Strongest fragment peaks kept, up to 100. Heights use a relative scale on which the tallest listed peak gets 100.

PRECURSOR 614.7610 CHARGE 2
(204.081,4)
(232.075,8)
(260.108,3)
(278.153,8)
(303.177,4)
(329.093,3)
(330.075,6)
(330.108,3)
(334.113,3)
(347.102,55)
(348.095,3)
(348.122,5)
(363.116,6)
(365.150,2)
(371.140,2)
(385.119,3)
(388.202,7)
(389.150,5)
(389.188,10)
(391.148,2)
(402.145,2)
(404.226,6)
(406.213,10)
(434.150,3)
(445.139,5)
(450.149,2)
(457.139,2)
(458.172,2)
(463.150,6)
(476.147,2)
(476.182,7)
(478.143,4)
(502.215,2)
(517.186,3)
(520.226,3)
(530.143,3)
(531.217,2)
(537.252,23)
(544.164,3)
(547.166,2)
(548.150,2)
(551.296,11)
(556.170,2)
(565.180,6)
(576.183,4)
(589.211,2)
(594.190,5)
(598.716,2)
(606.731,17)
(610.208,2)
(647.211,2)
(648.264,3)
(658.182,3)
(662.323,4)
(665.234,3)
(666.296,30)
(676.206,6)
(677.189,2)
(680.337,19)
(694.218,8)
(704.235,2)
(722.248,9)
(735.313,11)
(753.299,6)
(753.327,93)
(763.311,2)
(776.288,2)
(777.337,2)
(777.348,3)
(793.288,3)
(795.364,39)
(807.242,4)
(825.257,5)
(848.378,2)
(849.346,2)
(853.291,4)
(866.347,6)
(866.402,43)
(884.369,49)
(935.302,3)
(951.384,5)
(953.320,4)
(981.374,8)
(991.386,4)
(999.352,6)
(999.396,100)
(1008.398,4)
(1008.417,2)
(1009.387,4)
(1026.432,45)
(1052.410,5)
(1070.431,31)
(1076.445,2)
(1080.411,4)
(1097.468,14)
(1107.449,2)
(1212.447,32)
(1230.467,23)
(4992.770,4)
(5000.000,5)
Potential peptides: {"MAC[+57.0215]ADEFTQR": 0.99}
PTMs: carbamidomethylation on C3
Calculated monoisotopic mass: 1227.5012 Da
Error: +5.0 ppm
Share of listed intensity explained: 26%
Cleavages seen: 8 of 9
Measured neutral mass: 1227.507 Da
Ion assignments: 303.177 y2; 347.102 internal C[+57.0215]AD; 363.116 b3; 404.226 y3; 434.150 b4; 476.147 internal C[+57.0215]ADE; 551.296 y4; 662.323 y5-H2O; 680.337 y5; 777.348 y6-H2O; 795.364 y6; 866.402 y7; 1008.417 y8-H2O; 1026.432 y8; 1097.468 y9

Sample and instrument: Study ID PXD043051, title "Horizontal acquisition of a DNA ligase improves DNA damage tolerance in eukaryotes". Sample organism: Adineta vaga. Recorded for this sample: material: whole animal soluble protein extract. Proteins were subjected to digestion with trypsin. Note that the instrument was timsTOF Pro.